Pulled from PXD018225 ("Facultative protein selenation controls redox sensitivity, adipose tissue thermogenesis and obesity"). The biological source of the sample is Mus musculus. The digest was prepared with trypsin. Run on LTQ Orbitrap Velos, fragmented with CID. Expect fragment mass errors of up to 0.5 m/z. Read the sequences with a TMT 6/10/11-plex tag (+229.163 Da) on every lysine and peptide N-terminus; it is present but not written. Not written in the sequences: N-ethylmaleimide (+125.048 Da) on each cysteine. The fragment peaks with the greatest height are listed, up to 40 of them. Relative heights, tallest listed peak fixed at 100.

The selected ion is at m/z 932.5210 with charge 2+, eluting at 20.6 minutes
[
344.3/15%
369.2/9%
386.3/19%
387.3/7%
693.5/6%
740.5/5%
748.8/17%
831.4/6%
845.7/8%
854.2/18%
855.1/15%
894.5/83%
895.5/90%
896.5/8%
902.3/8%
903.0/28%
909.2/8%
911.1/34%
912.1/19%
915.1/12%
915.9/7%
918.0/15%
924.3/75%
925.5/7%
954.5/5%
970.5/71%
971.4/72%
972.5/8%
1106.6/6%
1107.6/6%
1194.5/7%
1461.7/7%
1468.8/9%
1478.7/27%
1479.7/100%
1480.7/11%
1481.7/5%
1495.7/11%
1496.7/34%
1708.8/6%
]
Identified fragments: y3 +PPR = 369.2, y8 = 894.5, y10 +PD = 1106.6, y14 = 1478.7, b1 +R = 386.3, b7 = 970.5, b12 = 1495.7, b12 2+ = 748.8, b14 2+ +PP = 845.7, y14-NH3 = 1461.7, b5-H2O = 740.5, parent-NH3 2+ = 924.3, b1 13C = 387.3
Peptide matches:
- RPSTSPDVLQGQPPR, 0.90
Modified residues: only the fixed ones
Chemical formula: C77[13C]4H135N24[15N]O25
Calculated monoisotopic mass: 1863.0165 Da
Precursor error: +5.8 ppm
Explained intensity: 38%
Bonds covered: 5 of 14
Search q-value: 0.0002
Taxon: Mus musculus
Order not shown by the fragments: P2-S5, P6-D7, V8-Q12